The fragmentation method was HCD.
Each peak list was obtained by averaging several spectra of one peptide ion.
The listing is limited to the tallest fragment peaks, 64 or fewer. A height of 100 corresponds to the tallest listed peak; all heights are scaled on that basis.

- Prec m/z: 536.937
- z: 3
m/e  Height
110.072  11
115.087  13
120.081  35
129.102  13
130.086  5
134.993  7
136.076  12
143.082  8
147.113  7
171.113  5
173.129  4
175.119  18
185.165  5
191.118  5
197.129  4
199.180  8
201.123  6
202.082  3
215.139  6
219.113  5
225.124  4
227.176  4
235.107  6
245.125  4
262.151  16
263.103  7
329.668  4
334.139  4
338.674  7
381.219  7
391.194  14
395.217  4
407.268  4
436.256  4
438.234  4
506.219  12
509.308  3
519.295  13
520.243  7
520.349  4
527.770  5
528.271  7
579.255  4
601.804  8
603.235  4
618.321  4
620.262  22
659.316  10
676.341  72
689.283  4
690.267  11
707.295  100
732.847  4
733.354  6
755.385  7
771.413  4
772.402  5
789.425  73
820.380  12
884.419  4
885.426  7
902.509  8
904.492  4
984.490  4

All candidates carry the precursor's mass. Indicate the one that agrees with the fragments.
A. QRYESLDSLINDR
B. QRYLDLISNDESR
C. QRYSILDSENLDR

Answer: B

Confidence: 99%
Annotated peaks:
ion	m/z
Imm-Y	136.08
internal IS-CO	173.13
y1+	175.12
internal LI-CO	199.18
internal IS	201.12
internal SN	202.08
internal LI	227.18
y2-NH3+	245.13
y2+	262.15
b5-H2O++	329.67
b5++	338.67
y3+	391.19
b6++	395.22
y4+	506.22
y5-NH3+	603.24
y5+	620.26
b5-NH3+	659.32
b5+	676.34
y6-H2O+	689.28
y6-NH3+	690.27
y6+	707.30
b6-H2O+	771.41
b6-NH3+	772.40
b6+	789.43
y7+	820.38
b7+	902.51